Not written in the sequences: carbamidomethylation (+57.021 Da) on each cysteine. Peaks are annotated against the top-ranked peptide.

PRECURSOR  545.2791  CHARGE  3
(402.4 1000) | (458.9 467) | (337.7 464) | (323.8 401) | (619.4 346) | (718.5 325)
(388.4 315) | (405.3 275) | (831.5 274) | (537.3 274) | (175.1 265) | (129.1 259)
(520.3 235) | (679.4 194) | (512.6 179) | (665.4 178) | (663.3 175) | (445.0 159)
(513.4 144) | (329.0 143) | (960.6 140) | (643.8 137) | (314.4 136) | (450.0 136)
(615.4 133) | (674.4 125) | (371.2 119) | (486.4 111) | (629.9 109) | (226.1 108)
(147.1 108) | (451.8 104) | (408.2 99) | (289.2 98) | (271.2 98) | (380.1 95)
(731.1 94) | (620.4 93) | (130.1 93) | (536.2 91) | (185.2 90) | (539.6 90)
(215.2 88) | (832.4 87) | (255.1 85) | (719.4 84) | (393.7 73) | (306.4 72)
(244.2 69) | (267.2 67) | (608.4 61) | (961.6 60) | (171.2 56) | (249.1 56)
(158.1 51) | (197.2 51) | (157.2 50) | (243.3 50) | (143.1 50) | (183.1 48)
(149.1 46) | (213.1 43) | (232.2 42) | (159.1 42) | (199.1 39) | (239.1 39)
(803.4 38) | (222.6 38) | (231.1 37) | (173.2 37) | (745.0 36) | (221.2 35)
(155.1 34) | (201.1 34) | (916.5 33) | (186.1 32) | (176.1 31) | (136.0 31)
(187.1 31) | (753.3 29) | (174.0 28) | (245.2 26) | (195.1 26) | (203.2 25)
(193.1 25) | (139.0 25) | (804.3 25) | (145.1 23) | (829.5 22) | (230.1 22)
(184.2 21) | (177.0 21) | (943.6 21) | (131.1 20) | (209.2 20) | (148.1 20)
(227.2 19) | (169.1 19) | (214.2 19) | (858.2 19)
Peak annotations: y1 = 175.1 | y3 = 405.3 | y4 = 520.3 | y5 = 619.4 | y6 = 718.5 | y7 = 831.5 | y8 = 960.6 | b2 = 271.2 | b3 = 408.2 | b4 = 537.3 | b5 = 674.4 | b5++ = 337.7 | b6 = 803.4 | b6++ = 402.4 | b7 = 916.5 | b7++ = 458.9 | b10++ = 615.4 | y1-H2O = 157.2 | y2-NH3 = 289.2 | prec-H2O+++ = 539.6 | y5 isotope = 620.4 | y6 isotope = 719.4 | b6 isotope = 804.3 | y7 isotope = 832.4 | y8 isotope = 961.6
Suggested sequence: NRHEHELVVDVMR - 0.99
Modifications: none
Molecular formula: C68H112N24O21S
Error: +0.0 ppm
Backbone bonds with an ion: 10 of 12
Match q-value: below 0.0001
Order taken from the database: N1-R2, V11-M12

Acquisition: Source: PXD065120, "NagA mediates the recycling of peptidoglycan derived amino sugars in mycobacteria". Derived from Mycolicibacterium smegmatis. Sample details: material: whole cells; medium: Middlebrook 7H9; time: mid-exponential phase (OD600 0.8); genotype: wild type. Digested with trypsin. These spectra were measured on Orbitrap Fusion. Low-resolution MS/MS; allow 0.5 m/z on fragment masses.